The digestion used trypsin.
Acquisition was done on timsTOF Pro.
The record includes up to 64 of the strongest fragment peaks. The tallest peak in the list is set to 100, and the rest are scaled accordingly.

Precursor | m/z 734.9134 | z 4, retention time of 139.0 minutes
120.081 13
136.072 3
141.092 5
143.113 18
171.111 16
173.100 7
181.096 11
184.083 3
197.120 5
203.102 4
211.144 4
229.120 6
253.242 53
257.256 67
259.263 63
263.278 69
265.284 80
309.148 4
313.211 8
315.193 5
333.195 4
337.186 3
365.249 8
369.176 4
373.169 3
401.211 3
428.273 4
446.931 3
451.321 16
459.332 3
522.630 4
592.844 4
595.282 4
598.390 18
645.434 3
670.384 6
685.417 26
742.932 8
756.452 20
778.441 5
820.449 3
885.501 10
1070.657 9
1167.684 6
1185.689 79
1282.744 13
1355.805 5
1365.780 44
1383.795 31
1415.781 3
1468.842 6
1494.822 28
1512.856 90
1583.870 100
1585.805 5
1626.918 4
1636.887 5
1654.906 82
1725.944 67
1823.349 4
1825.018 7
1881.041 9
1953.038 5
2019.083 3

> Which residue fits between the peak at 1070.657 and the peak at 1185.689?
Gap 115.032: aspartate (D), residue mass 115.027.

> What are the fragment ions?
451.321 [y1+]; 598.390 [y2+]; 685.417 [y3+]; 756.452 [y4+]; 885.501 [y5+]; 645.434 [b3+]; 1070.657 [b7+]; 1185.689 [b8+]; 1282.744 [b9+]; 1383.795 [b10+]; 1512.856 [b11+]; 1583.870 [b12+]; 1654.906 [b13+]; 1725.944 [b14+]; 1825.018 [b15+]; 1953.038 [b17+]; 1167.684 [b8-H2O+]; 1365.780 [b10-H2O+]; 1494.822 [b11-H2O+]; 1636.887 [b13-H2O+]; 1626.918 [a13+]; 171.111 [internal AV]; 211.144 [internal PI]; 229.120 [internal VE]; 373.169 [internal TEAA]; 120.081 [imm. F]

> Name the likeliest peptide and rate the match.
[TMTpro]-RLAPITNDPTEAAAVGAVEASFK[TMTpro]
How sure: secure, 99%

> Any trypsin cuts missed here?
1 skipped, after R1.

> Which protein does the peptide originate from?
Pyruvate kinase (H671_4g13041, A0A098KXC0), residues 614 to 636; number of other genes with the same peptide: 2.

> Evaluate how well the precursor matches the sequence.
By calculation the m/z is 734.9139, which means an error of -0.7 ppm.

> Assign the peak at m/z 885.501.
m/z 885.501 represents y5+, namely the last 5 residues (EASFK), charge 1+.